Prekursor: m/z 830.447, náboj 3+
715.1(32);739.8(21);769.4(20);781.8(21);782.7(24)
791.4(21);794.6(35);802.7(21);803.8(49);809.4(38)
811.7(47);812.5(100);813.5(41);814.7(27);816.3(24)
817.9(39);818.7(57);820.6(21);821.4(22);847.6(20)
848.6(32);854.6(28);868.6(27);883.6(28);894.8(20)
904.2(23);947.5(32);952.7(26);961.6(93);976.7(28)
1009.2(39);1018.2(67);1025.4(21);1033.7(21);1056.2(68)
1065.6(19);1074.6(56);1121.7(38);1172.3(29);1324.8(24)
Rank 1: DLLLLDVTPLSLGIETM(+15.99)GNVMTK
Certainty: fair
Runners-up: DLLLLDVTPLSLGIETMGNVM(+15.99)TK, speculative
The site of the modification is ambiguous.
Source protein: Chaperone protein DnaK (dnaK, Q182E8)
Protein positions: 360-382
Species: Clostridioides difficile
Neutral mass: 2488.319 Da
Explained peaks under the best match: 803.8 -> y15++, 847.6 -> b16++, 854.6 -> y16++, 883.6 -> b8, 904.2 -> y17++, 952.7 -> y18-H2O++ or a9, 961.6 -> y18++, 1018.2 -> y19++, 1056.2 -> b20++, 1065.6 -> y20-H2O++ or a10, 1074.6 -> y20++, 1121.7 -> b21++, 1172.3 -> b22++

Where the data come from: The sample was sourced from Clostridioides difficile 630. The study establishes 15N metabolic labeling for relative protein quantification in Clostridioides difficile 630Δerm. Cytosolic proteomes of cells grown in complex medium (BHI) and two minimal media (CDMM, CDCM), harvested in late exponential and early stationary phase in biological triplicates, were spiked with a 15N-labelled heavy standard and compared with label-free quantification (NSAF, LFQ). Sample details: strain: 630Δerm; material: cells; extract: cytosolic protein fraction; medium: brain heart infusion (BHI) complex medium; time: late exponential phase; internal standard: 15N-labelled cells grown on 15N-CDCM. Proteins were subjected to digestion with trypsin. The peptide ions were fragmented by CID; the mass spectrometer was LTQ Orbitrap Velos. MS2 resolution: low (0.5 m/z tolerance).